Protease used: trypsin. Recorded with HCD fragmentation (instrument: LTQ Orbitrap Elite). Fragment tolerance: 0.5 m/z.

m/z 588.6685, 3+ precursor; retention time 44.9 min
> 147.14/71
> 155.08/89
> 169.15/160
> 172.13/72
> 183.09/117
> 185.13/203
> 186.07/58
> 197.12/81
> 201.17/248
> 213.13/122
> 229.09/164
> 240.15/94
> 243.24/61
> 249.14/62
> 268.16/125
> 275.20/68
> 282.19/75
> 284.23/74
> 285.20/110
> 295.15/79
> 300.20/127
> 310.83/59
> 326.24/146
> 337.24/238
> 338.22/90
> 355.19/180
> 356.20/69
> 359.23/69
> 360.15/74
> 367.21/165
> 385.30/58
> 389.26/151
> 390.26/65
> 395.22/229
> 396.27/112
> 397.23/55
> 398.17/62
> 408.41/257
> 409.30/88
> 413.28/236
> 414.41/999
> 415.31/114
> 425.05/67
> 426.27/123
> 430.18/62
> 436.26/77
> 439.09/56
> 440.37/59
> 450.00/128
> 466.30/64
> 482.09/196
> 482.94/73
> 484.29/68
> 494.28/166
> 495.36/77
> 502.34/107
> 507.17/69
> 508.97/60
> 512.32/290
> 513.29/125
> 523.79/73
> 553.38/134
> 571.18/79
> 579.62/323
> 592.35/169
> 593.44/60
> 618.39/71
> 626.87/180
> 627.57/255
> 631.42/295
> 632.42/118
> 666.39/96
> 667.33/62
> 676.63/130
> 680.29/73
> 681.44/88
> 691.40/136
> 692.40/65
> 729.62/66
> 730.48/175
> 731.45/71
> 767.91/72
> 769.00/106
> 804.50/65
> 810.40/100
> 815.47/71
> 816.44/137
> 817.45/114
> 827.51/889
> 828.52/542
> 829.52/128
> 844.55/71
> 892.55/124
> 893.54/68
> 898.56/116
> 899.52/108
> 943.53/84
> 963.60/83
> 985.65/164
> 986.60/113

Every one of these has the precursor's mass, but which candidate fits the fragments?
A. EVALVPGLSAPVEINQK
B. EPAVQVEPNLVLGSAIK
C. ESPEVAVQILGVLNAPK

Answer: A

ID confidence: very strong
Peak labels: y1 = 147.14, a2 = 201.17, b2 = 229.09, y2 = 275.20, b3-H2O = 282.19, b3 = 300.20, a4 = 385.30, y3 = 389.26, b4 = 413.28, y7^2 = 414.41, y8^2 = 450.00, y4 = 502.34, b5 = 512.32, b5 13C = 513.29, y12^2 = 626.87, y5 = 631.42, y5 13C = 632.42, b7 = 666.39, y13^2 = 676.63, y6 = 730.48, y6 13C = 731.45, y7 = 827.51, y7 13C = 828.52, y8 = 898.56, y9 = 985.65, y9 13C = 986.60